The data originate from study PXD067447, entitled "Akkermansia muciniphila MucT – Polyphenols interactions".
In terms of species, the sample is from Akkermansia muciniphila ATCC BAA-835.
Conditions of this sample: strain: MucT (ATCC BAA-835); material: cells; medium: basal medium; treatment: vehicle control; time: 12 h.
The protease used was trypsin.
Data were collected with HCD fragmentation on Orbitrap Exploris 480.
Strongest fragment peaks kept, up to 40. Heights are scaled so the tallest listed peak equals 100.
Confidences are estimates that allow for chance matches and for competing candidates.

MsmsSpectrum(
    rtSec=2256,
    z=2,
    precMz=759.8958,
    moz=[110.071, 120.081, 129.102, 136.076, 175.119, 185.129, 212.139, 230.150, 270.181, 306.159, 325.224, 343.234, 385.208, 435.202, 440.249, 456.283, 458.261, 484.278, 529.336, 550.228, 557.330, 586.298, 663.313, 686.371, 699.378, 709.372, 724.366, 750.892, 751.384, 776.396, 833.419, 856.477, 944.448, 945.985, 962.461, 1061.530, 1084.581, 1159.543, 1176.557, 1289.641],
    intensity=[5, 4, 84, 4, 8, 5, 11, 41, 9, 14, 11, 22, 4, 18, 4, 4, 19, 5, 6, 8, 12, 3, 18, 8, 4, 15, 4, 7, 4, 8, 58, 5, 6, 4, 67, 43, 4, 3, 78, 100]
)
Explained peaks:
1289.641: y11
1176.557: y10
962.461: y8
833.419: y7
1061.530: y9
230.150: b2
343.234: b3
458.261: b4
435.202: y3
663.313: y5
709.372: y12²⁺
306.159: y2
557.330: b5
325.224: b3-H2O
212.139: b2-H2O
175.119: y1
550.228: y4
686.371: b6
776.396: y6
750.892: p-H2O²⁺
944.448: y8-H2O
529.336: a5
856.477: b8
751.384: p-NH3²⁺
456.283: int(KLDV)
440.249: b4-H2O
1084.581: b10
Sequences that fit:
1. TKLDVEGILDEMR - 99%
Mods: none; Chemical formula: C64H111N17O23S; Mass error: +0.7 ppm; Intensity explained: 81%; Bonds covered: 12 of 12; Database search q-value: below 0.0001; Source protein: Small ribosomal subunit protein bS21 (rpsU, B2UNE2); Position in protein: 21-33; Taxon: Akkermansia muciniphila; Residues whose order the peaks leave open: none